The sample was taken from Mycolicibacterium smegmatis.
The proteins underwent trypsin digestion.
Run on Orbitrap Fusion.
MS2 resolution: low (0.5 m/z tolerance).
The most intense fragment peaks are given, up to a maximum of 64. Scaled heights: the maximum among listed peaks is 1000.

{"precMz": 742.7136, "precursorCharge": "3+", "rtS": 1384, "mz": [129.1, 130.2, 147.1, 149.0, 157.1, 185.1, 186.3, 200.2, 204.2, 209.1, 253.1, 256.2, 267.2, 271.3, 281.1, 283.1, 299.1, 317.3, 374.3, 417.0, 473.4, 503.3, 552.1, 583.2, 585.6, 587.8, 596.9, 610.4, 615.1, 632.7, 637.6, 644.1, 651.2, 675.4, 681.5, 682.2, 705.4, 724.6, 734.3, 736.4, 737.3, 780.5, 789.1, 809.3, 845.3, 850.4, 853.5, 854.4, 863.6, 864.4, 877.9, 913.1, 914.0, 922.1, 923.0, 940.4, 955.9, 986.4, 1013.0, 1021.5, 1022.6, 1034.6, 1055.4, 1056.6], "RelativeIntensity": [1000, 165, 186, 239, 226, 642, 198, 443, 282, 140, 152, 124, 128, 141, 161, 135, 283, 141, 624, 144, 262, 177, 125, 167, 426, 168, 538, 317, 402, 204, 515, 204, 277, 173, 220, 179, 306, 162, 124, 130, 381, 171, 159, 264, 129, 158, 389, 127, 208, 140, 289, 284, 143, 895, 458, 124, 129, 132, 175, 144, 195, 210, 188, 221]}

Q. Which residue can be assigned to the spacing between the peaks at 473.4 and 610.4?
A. Measured gap 137.0 versus residue mass 137.1: a match to histidine (H).

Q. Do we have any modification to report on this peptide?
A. No reportable modification.

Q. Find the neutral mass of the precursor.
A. Result 2225.119 Da; calc: (m/z − 1.00728) × 3.

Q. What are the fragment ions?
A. 129.1 (y1-H2O+); 147.1 (y1+); 157.1 (a2+); 185.1 (b2+); 204.2 (y2+); 256.2 (b3+); 317.3 (y3+); 374.3 (y4+); 473.4 (y5+); 585.6 (b16+++); 596.9 (y11++); 610.4 (y6+); 615.1 (y17+++); 632.7 (y12++); 637.6 (b18+++); 644.1 (b12++); 705.4 (y20+++); 724.6 (y14++); 789.1 (y15++); 853.5 (y16++); 922.1 (y17++); 940.4 (y9+); 1021.5 (y19++); 1034.6 (b10+); 1055.4 (y10+)

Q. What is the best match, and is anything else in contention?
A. IAAKHEELAAHDQSDHVGLGK
Estimated probability: 0.99
Runners-up: none in contention

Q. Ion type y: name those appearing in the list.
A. y1, y2, y3, y4, y5, y6, y9, y10, y11, y12, y14, y15, y16, y17, y19 and y20.

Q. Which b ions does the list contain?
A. b2, b3, b10, b12, b16 and b18.

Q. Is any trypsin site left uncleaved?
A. 1 in total, after K4.

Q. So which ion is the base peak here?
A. m/z 129.1 represents y1-H2O+, namely the last residue (K), charge 1+ after loss of water.